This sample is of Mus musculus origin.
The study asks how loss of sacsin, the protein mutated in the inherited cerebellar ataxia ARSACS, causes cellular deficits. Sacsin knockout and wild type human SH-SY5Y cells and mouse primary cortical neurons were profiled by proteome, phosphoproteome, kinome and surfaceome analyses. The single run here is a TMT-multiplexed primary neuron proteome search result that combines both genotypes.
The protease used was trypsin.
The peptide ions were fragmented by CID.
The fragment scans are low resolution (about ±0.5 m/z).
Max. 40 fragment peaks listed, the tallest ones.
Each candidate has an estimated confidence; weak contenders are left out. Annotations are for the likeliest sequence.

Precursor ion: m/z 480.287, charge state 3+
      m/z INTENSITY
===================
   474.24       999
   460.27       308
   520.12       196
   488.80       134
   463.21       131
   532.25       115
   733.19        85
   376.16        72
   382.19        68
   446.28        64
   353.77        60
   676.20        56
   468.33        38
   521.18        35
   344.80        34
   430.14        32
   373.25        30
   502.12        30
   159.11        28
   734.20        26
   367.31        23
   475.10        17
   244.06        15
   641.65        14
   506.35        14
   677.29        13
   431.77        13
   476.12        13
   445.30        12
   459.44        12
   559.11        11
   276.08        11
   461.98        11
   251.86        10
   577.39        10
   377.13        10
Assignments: 376.16 = y1+, 463.21 = y2+, 520.12 = y3+, 353.77 = y4++, 382.19 = y5++, 676.20 = b4+, 733.19 = b5+, 367.31 = b5++, 460.27 = b6++, 488.80 = b7++, 502.12 = y3-H2O+, 373.25 = y5-H2O++, 532.25 = b8++ or y8++, 474.24 = parent-H2O+++, 159.11 = Imm-W, 521.18 = y3+ 13C, 677.29 = b4+ 13C, 734.20 = b5+ 13C
ID: [+229.1629]-FVTVGWGSK[+229.1629]
Match confidence: secure, 99%
Next best: none
PTMs: a TMT 6/10/11-plex tag on the N-terminus and a TMT 6/10/11-plex tag on K9; Matched intensity: 88%; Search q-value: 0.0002; Protein match: Elongator complex protein 1 (Elp1, Q7TT37); Observed mass: 1437.839 Da; Order taken from the database: F1-V4